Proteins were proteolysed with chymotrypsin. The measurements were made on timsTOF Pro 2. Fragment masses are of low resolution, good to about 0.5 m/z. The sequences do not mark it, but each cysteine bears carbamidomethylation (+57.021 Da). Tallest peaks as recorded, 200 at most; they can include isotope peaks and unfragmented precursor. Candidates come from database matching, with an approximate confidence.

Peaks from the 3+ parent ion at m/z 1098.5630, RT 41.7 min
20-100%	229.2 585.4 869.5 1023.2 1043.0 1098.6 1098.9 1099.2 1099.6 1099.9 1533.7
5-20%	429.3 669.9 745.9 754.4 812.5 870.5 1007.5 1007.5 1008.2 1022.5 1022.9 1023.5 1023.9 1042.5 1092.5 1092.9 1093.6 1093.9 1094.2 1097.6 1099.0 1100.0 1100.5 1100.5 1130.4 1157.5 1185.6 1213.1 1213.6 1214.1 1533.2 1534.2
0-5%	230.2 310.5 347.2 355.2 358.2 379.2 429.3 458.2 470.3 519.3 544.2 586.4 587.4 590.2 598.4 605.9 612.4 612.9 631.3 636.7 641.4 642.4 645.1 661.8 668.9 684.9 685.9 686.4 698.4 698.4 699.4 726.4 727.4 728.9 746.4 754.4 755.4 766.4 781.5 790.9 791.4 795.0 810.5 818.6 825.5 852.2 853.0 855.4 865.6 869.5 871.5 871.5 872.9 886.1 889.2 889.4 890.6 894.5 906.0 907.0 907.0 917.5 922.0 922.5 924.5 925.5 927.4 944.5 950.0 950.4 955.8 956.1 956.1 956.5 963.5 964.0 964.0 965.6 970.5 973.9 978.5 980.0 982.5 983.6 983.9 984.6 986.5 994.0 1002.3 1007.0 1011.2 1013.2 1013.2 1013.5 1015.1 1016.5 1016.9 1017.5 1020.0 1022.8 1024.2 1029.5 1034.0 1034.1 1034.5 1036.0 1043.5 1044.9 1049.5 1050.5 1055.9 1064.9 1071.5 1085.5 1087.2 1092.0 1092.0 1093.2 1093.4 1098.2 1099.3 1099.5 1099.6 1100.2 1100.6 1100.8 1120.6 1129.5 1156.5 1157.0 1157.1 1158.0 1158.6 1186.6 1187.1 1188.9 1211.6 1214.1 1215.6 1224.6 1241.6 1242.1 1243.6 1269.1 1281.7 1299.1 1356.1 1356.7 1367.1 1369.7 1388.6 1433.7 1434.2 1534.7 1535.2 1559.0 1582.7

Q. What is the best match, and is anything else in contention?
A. IVRGDNVAVIGEIDEETDSALDLGNIRAEPL, probability 99%

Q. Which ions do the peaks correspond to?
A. 585.4 [y5] | 229.2 [y2] | 869.5 [y8] | 1043.0 [b20^2] | 1533.7 [b29^2] | 1213.6 [b23^2] | 1092.9 [precursor-H2O^3] | 870.5 [y8 isotope] | 754.4 [b7] | 1185.6 [y22^2] | 429.3 [y4] | 1007.5 [b19^2] | 812.5 [y7] | 924.5 [b9] | 855.4 [b16^2] | 755.4 [b7 isotope] | 964.0 [b18^2] | 790.9 [b15^2] | 982.5 [y9] | 825.5 [b8] | 698.4 [y6] | 605.9 [y11^2] | 1242.1 [b24^2] | 519.3 [b10^2] | 1281.7 [y12] | 586.4 [y5 isotope] | 358.2 [y3]